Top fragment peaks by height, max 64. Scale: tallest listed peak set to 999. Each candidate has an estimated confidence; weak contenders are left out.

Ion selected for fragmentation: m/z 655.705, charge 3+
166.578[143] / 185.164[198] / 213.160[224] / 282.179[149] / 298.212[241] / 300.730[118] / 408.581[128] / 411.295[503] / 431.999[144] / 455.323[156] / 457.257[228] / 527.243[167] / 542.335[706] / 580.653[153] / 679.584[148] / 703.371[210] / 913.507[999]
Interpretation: IVSLPDSLNIPLANLETR [low, 60%]; none of these [low, 40%]
Matched peaks: [(185.16, "a2"), (213.16, "b2"), (282.18, "b3-H2O"), (457.26, "y8^2"), (527.24, "int. PDSLN"), (703.37, "y6"), (913.51, "y8")]

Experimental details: Sample origin: Arabidopsis thaliana. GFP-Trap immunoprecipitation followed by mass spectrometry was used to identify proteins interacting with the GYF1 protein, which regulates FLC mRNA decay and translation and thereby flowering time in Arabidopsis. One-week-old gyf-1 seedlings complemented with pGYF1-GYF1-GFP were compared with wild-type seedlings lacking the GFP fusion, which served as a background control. Recorded for this sample: material: seedlings; time: 1 week old; genotype: wild type; treatment: GFP-Trap pull-down; extract: GFP-Trap immunoprecipitate, on-bead digest. Proteins were digested with trypsin. Acquired on Orbitrap Eclipse with HCD.